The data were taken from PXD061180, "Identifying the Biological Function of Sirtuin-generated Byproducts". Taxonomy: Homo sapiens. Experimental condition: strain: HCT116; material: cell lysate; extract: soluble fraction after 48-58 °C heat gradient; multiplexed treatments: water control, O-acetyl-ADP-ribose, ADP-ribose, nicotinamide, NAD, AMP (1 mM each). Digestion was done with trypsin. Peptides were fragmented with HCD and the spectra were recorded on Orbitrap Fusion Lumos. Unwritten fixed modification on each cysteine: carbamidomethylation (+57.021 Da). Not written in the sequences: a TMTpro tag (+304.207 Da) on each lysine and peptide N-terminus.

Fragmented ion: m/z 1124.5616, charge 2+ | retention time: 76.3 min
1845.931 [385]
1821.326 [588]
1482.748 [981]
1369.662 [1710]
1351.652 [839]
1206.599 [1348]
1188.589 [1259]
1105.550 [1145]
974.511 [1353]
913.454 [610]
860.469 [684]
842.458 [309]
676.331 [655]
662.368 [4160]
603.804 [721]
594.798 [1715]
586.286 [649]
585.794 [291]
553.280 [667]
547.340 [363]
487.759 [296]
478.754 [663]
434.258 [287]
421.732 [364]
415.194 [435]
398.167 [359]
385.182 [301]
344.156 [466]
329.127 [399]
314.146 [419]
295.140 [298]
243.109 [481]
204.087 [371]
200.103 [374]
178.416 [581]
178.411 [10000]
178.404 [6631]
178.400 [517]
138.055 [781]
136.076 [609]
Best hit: ELDPTNMTYITNQAAVY (prob. 0.99)
Molecular formula: C93[13C]7H155N21[15N]2O33S
Calculated monoisotopic mass: 2247.1054 Da
Mass error: +1.4 ppm
Share of listed intensity explained: 37%
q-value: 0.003
Peak annotations:
1845.931 [385] none
1821.326 [588] none
1482.748 [981] b10
1369.662 [1710] b9
1351.652 [839] b9-H2O
1206.599 [1348] b8
1188.589 [1259] b8-H2O
1105.550 [1145] b7
974.511 [1353] b6
913.454 [610] none
860.469 [684] b5
842.458 [309] b5-H2O
676.331 [655] none
662.368 [4160] b3
603.804 [721] none
594.798 [1715] none
586.286 [649] none
585.794 [291] none
553.280 [667] none
547.340 [363] b2
487.759 [296] none
478.754 [663] none
434.258 [287] b1
421.732 [364] none
415.194 [435] internal TNQA
398.167 [359] none
385.182 [301] internal NQAA
344.156 [466] internal TNQ
329.127 [399] none
314.146 [419] internal NQA
295.140 [298] none
243.109 [481] none
204.087 [371] none
200.103 [374] none
178.416 [581] none
178.411 [10000] none
178.404 [6631] none
178.400 [517] none
138.055 [781] none
136.076 [609] imm. Y